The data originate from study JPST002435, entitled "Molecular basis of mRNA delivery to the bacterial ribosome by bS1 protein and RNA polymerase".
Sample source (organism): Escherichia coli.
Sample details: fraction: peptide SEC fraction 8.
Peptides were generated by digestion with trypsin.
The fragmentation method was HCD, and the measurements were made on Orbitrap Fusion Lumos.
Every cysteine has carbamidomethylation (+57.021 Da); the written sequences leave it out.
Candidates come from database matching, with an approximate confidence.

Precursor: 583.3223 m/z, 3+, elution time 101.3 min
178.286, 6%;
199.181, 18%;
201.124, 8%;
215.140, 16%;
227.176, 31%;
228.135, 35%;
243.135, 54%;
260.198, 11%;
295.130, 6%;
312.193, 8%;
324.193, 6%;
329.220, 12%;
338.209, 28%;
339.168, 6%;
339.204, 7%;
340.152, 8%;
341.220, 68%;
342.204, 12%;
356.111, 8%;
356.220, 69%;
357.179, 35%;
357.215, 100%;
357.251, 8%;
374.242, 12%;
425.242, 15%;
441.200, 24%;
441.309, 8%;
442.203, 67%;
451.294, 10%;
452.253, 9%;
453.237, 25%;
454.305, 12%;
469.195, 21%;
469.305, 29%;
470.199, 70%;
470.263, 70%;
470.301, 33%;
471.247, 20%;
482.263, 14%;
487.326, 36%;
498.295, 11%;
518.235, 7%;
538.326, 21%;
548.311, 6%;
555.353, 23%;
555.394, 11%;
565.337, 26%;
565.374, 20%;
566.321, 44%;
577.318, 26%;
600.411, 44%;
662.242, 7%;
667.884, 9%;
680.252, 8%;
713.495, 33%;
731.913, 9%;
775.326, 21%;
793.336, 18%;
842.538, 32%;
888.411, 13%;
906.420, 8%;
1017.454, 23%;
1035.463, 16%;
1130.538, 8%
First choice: EGVQEDILEILLNLK + a sodium ion in place of a proton (+21.982 Da) (site open), probability 90%
Protein: DNA-directed RNA polymerase subunit alpha (rpoA, P0A7Z6)
Taxon: Escherichia coli
Identified fragments: y2 (260.20), ILE-H2O internal (338.21), VQE-H2O internal (339.17), LLN internal (341.22), ILE internal (356.22), VQE internal (357.18), y3-NH3 (357.22), y6²⁺ (357.25), y3 (374.24), ILLN internal (454.31), y8-H2O²⁺ (469.31), y4-NH3 (470.30), y4 (487.33), prec-H2O³⁺ (577.32), y5 (600.41), b6-H2O (662.24), y11²⁺ (667.88), b6 (680.25), y6 (713.50), y12²⁺ (731.91), b7-H2O (775.33), b7 (793.34), y7 (842.54), b8-H2O (888.41), b8 (906.42), b9-H2O (1017.45), b9 (1035.46), b10-H2O (1130.54)